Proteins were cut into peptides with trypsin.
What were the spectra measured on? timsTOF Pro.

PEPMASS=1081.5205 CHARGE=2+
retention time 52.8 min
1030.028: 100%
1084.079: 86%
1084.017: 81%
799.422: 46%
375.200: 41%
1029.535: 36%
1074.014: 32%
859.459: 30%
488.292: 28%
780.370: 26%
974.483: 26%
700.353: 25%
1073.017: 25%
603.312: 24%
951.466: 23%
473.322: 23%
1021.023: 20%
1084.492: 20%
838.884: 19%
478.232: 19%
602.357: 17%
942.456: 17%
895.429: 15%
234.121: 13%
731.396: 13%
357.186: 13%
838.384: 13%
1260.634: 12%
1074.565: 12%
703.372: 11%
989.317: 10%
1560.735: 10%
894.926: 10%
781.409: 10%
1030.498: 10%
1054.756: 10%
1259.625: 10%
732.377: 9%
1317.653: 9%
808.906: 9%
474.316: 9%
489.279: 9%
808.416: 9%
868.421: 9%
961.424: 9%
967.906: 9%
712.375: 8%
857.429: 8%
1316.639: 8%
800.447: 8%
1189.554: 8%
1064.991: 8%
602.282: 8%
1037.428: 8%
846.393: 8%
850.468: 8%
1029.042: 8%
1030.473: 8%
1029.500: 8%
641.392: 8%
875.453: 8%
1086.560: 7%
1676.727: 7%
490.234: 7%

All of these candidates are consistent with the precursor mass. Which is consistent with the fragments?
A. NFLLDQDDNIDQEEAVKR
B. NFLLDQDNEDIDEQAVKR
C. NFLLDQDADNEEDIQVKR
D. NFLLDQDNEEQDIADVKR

The answer is A.

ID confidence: 99%
Fragment annotation:
234.121  a2
357.186  b3-H2O
375.200  b3
473.322  y4
488.292  b4
602.357  y5
603.312  b5
731.396  y6
780.370  y13++
846.393  b7
859.459  y7
942.456  y16-NH3++
961.424  b8
974.483  y8
1073.017  precursor-NH3++
1316.639  y11
1317.653  y11 iso1